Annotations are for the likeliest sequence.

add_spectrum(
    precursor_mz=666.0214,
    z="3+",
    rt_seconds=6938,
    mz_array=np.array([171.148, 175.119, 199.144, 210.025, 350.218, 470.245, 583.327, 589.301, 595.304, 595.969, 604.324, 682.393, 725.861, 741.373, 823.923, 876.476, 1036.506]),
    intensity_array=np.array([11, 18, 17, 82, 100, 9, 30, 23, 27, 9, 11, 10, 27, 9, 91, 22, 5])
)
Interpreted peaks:
y1+ +R 175.119
y4+ +HSA 470.245
y5+ +I 583.327
y6+ +V 682.393
y8+ +GH 876.476
y11++ +SML 604.324
y14++ +AGD 725.861
y16++ +PV 823.923
y17+++ +H 595.304
b3+ +VLH 350.218
b12++ 589.301
Interpretation: VLHPVAGDSMLGHVIHSAR
Estimated probability: 99%
PTMs: none
Chemical formula: C87H142N28O24S
Calculated mass: 1995.0472 Da
Matched intensity: 73%
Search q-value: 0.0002
Order not shown by the fragments: V1-L2, P4-V5, A6-D8, S9-L11, H16-A18

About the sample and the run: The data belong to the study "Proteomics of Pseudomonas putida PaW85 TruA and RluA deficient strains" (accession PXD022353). Derived from Pseudomonas putida KT2440. Sample conditions: strain: PaW85 (KT2440 isogenic); material: whole cells; genotype: truA deletion; medium: M9 glucose + casamino acids; time: mid-log phase. Digestion protease: trypsin. Measurements were performed with LTQ Orbitrap XL as the instrument.